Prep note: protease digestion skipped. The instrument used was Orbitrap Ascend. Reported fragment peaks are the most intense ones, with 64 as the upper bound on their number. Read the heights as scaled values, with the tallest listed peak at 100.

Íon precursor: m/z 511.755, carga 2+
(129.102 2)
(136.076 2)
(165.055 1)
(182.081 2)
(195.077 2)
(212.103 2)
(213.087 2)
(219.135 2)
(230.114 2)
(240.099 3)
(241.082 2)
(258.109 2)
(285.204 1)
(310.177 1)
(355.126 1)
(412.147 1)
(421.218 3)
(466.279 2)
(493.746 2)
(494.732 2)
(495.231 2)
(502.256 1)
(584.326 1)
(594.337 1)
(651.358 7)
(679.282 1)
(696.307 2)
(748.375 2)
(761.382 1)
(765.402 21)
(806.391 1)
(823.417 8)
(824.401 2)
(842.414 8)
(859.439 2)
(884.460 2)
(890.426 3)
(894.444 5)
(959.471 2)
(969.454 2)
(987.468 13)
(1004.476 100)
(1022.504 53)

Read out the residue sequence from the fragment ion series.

For precursor m/z 511.755 and charge 2+: neutral mass 1021.495 Da.

Here is the y series, read from the C-terminus and starting from water plus a proton (19.018):
y1 182.081: +163.063 = Y
y2 310.177: +128.096 = K
y3 466.279: +156.102 = R
y4 594.337: +128.058 = Q
y5 651.358: +57.021 = G
y6 765.402: +114.044 = N
y7 894.444: +129.042 = E
From the end of the y ladder to the whole peptide (MH+): 128.06 = Q

Match: QENGQRKY, calculated mass 1021.494 Da.

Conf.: high, 99%
Assigned peaks: 136.076 is imm Y | 182.081 is y1 | 230.114 is a2 | 240.099 is b2-18 | 241.082 is b2-17 | 258.109 is b2 | 310.177 is y2 | 355.126 is b3-17 | 412.147 is b4-17 | 421.218 is b7(2+) | 466.279 is y3 | 594.337 is y4 | 651.358 is y5 | 696.307 is b6-17 | 748.375 is y6-17 | 765.402 is y6 | 823.417 is b7-18 | 824.401 is b7-17 | 894.444 is y7 | 1022.504 is prec